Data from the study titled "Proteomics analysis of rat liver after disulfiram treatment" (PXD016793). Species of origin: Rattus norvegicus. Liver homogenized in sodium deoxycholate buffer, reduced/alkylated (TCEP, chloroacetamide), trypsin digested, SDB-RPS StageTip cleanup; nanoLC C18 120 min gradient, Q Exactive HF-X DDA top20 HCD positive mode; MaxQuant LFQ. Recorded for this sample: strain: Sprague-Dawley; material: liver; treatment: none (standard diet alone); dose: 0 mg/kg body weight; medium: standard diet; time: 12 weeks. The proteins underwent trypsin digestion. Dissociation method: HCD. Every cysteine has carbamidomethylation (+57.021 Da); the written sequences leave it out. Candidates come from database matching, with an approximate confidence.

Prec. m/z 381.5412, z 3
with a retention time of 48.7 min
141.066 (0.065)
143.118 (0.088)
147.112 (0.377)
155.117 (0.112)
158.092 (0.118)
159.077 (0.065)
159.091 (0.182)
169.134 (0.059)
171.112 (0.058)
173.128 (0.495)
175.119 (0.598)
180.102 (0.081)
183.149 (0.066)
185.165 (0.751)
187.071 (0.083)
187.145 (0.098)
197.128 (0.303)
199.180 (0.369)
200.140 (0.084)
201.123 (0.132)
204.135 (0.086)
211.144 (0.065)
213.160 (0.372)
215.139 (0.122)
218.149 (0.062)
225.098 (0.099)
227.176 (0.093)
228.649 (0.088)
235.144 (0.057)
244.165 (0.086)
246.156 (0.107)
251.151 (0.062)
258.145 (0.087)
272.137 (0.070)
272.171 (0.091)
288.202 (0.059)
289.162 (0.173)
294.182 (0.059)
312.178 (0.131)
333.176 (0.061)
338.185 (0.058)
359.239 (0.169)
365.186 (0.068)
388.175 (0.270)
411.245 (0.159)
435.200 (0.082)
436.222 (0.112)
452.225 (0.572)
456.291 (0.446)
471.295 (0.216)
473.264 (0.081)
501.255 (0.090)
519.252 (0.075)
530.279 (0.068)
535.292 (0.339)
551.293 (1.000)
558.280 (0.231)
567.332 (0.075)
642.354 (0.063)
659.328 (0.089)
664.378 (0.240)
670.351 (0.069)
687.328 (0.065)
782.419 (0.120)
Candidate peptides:
1. RACLGEPLAR (prob. 99%)
Mods: only the fixed ones | Chemical formula: C47H83N17O14S | Calculated monoisotopic mass: 1141.6026 Da | Error: -0.7 ppm | Matched intensity: 22% | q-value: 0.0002 | Observed mass: 1141.602 Da | Order not fixed by the main ion series: R1-C3
Annotated peaks: 175.119 (y1), 456.291 (y4), 388.175 (b3), 558.280 (b5), 359.239 (y3), 158.092 (y1-17), 246.156 (y2), 501.255 (b4), 659.328 (a6), 228.649 (y4^2+), 473.264 (a4), 687.328 (b6), 642.354 (y6)
Probable second peptide in the scan: VLVYGGR (2+, m/z 382.23): 213.160 (b2), 289.162 (y3), 452.225 (y4), 551.293 (y5), 664.378 (y6)